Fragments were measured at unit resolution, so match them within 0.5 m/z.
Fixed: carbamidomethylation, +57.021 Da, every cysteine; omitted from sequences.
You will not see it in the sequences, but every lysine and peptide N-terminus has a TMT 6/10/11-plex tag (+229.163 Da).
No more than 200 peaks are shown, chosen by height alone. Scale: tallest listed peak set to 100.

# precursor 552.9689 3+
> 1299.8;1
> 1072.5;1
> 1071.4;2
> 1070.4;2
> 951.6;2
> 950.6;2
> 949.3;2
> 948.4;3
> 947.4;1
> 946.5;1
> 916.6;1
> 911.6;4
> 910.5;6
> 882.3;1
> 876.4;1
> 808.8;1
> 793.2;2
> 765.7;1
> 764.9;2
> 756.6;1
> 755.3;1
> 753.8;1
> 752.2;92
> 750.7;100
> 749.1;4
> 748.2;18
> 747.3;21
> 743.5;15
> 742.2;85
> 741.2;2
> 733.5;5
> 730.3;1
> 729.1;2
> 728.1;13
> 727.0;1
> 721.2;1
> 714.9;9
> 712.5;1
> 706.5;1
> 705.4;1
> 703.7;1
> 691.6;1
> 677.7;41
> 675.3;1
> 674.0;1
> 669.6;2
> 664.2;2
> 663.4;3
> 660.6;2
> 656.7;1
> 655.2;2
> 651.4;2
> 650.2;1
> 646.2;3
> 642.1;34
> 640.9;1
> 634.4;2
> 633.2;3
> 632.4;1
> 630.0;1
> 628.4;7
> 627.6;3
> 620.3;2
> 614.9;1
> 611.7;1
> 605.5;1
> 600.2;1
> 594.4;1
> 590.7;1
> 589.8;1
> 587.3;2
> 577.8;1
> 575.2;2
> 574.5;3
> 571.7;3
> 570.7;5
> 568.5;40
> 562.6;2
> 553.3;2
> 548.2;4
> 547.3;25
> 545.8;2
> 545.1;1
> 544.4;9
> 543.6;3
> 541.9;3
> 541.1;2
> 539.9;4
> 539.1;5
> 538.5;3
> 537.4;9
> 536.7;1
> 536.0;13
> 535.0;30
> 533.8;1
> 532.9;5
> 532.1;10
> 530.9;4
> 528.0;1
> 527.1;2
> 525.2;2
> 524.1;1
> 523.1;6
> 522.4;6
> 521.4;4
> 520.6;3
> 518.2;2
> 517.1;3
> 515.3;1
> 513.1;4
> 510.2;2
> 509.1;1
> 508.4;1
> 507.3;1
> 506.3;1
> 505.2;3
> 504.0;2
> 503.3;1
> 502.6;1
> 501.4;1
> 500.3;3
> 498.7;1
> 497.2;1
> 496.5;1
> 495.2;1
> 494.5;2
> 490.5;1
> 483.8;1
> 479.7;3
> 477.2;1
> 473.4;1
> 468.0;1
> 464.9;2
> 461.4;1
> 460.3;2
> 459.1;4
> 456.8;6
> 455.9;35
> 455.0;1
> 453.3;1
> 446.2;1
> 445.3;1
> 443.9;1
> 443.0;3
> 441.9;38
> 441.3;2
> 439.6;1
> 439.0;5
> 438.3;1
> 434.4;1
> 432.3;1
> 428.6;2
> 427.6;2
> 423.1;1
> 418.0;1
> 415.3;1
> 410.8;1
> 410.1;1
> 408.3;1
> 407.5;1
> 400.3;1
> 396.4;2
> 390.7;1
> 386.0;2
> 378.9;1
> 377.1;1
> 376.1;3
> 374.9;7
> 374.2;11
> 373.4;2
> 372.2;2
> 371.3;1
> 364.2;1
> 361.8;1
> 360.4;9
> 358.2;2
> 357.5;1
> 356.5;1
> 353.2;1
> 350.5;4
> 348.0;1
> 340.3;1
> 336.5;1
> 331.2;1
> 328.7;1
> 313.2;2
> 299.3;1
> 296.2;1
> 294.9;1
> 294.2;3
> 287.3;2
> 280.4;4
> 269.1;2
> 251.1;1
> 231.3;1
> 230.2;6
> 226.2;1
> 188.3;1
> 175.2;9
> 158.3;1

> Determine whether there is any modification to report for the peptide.
No reportable modification.

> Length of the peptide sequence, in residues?
9 residues.

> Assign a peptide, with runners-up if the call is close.
KCYPQFAER, probability 0.99

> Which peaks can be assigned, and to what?
ion	m/z
y1	175.2
y6++ or b2++	374.2
y7++ or b3++	455.9
precursor-H2O+++	547.3
b5++	568.5
b6++	642.1
b7++	677.7
b8++	742.2
y6 or b2	747.3
y8	1070.4
y8 isotope	1071.4

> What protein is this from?
Ubiquitin carboxyl-terminal hydrolase 6 (UBP6, P43593), residues 190 to 198.